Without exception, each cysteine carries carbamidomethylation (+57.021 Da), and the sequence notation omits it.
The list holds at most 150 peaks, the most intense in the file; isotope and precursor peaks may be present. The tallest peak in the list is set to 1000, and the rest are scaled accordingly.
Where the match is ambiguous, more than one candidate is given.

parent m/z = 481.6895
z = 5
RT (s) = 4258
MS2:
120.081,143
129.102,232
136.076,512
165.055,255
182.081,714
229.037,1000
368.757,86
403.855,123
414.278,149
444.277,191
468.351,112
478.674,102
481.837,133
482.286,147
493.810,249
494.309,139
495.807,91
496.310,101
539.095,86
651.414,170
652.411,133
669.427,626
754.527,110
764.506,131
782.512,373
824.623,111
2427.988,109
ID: KKDVRFIVLSNNYLQIRGIK, probability 90%
Modifications: none
Backbone bonds with an ion: 5 of 19
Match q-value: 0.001
Precursor neutral mass: 2403.411 Da
Fragment annotation:
414.278 y7++
495.807 y8++
129.102 b2++
444.277 b7++
493.810 b8++
120.081 immonium F
136.076 immonium Y
494.309 b8++ 13C
496.310 y8++ 13C

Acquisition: The sample analysed here came from Homo sapiens. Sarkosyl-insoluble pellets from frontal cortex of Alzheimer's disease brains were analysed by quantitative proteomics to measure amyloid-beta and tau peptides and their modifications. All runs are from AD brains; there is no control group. Sample details: material: frontal cortex; clinical group: Alzheimer's disease. Proteins were cut into peptides with Lys-N. The instrument was Orbitrap Eclipse, and the fragmentation method was HCD.